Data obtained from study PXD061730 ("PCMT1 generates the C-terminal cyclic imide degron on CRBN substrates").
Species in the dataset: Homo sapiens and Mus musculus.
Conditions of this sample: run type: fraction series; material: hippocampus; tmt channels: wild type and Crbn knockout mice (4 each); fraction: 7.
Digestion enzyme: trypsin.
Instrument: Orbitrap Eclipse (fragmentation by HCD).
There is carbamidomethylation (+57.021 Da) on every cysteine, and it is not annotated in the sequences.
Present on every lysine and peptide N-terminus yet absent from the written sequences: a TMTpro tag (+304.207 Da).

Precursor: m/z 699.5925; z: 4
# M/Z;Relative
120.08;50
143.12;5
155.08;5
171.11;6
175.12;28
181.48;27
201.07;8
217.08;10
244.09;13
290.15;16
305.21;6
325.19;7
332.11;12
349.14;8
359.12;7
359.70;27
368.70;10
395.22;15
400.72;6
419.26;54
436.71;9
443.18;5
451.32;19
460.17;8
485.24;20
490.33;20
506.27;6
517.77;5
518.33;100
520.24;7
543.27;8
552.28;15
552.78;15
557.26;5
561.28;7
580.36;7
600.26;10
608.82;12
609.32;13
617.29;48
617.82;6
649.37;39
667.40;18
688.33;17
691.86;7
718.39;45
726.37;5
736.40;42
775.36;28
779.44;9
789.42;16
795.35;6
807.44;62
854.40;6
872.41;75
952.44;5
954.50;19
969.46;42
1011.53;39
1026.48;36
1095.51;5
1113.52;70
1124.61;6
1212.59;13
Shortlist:
1. NVMSAFGLTDDQVSGPPSAPTEDR: 99%
Elemental formula: C112[13C]7H188N30[15N]2O43S | Calculated monoisotopic mass: 2794.3404 Da | Matched intensity: 80% | Cleavages seen: 19 of 23 | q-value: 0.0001 | Protein match: TFG protein (Tfg, Q9Z1A1) | Residues: 181-204 | Species: Mus musculus | Neutral mass: 2794.341 Da
Interpreted peaks:
* 175.12 = y1
* 290.15 = y2
* 520.24 = y4
* 617.29 = y5
* 688.33 = y6
* 775.36 = y7
* 872.41 = y8
* 436.71 = y8^2
* 969.46 = y9
* 485.24 = y9^2
* 1026.48 = y10
* 1113.52 = y11
* 557.26 = y11^2
* 1212.59 = y12
* 419.26 = b1
* 518.33 = b2
* 649.37 = b3
* 736.40 = b4
* 807.44 = b5
* 954.50 = b6
* 1011.53 = b7
* 1124.61 = b8
* 600.26 = y5-NH3
* 854.40 = y8-H2O
* 952.44 = y9-NH3
* 1095.51 = y11-H2O
* 718.39 = b4-H2O
* 789.42 = b5-H2O
* 490.33 = a2
* 779.44 = a5
* 143.12 = GL-CO internal
* 155.08 = GP internal
* 171.11 = GL internal
* 217.08 = TD internal
* 244.09 = DQ internal
* 332.11 = TDD internal
* 359.12 = DDQ internal
* 443.18 = PTED internal
* 460.17 = TDDQ internal
* 120.08 = immonium F
* 305.21 = whole tag